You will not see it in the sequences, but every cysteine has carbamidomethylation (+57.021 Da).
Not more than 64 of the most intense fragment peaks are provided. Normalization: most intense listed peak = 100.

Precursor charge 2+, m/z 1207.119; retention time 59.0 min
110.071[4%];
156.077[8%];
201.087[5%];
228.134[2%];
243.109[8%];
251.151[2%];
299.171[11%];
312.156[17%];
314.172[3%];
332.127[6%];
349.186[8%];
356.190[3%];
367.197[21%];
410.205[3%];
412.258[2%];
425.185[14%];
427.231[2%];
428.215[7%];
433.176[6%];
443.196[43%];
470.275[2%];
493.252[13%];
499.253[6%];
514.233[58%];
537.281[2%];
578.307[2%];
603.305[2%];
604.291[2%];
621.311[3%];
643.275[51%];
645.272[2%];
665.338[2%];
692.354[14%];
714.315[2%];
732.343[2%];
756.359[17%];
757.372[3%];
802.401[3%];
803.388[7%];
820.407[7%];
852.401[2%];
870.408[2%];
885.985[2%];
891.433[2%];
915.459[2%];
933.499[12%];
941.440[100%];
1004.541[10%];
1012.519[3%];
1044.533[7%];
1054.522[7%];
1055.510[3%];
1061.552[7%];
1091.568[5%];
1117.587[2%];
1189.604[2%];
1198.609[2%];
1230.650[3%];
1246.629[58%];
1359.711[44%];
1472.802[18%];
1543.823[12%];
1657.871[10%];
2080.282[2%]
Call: [Gln->pyro-Glu]-QVTMAELNAIIGQQLQAQHLSH
Estimated confidence: very high
Chemical formula: C104H169N31O33S
Theoretical neutral mass: 2412.2220 Da
Share of listed intensity explained: 87%
Bonds covered: 19 of 21
Source protein: Transducin-like enhancer protein 4 (TLE4, Q04727)
Protein positions: 119-140
Species: Homo sapiens
Residues whose order the peaks leave open: Q1-T3
Peak identities: 941.440 b9, 514.233 b5, 1246.629 y11, 643.275 b6, 1359.711 y12, 443.196 b4, 1472.802 y13, 756.359 b7, 312.156 b3, 692.354 y6, 425.185 b4-H2O, 493.252 y4, 1543.823 y14, 933.499 y8, 299.171 internal LNA, 1657.871 y15, 156.077 y1, 243.109 y2, 820.407 y7, 803.388 y7-NH3, 1054.522 b10, 1044.533 y9-NH3, 428.215 internal AELN, 1061.552 y9, 332.127 internal MAE, 433.176 internal TMAE, 201.087 internal AE, 110.071 Imm-H, 621.311 y5, 356.190 y3, 802.401 y7-H2O, 314.172 internal AEL, 1189.604 y10, 870.408 b8, 1198.609 prec-NH3²⁺, 885.985 y16²⁺, 412.258 internal LNAI, 603.305 y5-H2O, 604.291 y5-NH3, 228.134 internal LN, 427.231 internal IGQQ, 852.401 b8-H2O, 251.151 internal HL

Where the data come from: The sample under study is from Homo sapiens. The technique used to fragment the peptides was HCD.